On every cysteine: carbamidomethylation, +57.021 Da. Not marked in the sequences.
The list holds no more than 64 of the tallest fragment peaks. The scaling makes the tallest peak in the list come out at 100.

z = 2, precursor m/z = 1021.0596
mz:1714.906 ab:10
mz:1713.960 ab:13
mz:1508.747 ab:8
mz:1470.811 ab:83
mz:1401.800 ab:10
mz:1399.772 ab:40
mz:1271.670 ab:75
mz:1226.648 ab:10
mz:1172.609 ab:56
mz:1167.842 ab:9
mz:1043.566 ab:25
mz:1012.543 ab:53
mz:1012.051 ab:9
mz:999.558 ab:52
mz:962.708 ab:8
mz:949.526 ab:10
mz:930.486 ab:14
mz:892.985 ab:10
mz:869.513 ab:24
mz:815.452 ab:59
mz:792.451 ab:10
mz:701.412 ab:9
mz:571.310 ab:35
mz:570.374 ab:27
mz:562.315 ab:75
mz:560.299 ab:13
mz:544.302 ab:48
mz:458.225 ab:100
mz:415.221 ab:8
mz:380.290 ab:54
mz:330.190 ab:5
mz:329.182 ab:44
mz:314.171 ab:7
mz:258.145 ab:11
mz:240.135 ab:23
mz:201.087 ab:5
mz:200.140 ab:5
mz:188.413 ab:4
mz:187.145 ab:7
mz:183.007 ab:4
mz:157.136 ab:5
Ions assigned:
- int. AK, 200.140
- int. AE, 201.087
- b2-H2O+, 240.135
- b2+, 258.145
- int. LAE, 314.171
- b3+, 329.182
- b4+, 458.225
- y5+, 570.374
- b5+, 571.310
- y6+, 701.412
- y14++, 792.451
- y7+, 815.452
- b8+, 869.513
- y8+, 930.486
- precursor-H2O++, 1012.051
- precursor-NH3++, 1012.543
- y9+, 1043.566
- y10+, 1172.609
- y11+, 1271.670
- y12+, 1399.772
- y13+, 1470.811
Best candidate: (+43.01)-TLAEIAKVELDNMPLRGK - 0.99
Chemical formula: C88H153N25O28S
Source protein: Non-POU domain-containing octamer-binding protein (NONO, Q15233)
Location: 120-137
Protein's organism: Homo sapiens
Observed mass: 2040.105 Da

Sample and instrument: organism=Homo sapiens. Sample conditions: strain: U2OS; treatment: untreated; time: 0 h; extract: His10-SUMO-2 conjugate purification (denaturing). The sample was digested using trypsin. Peptide fragmentation: HCD.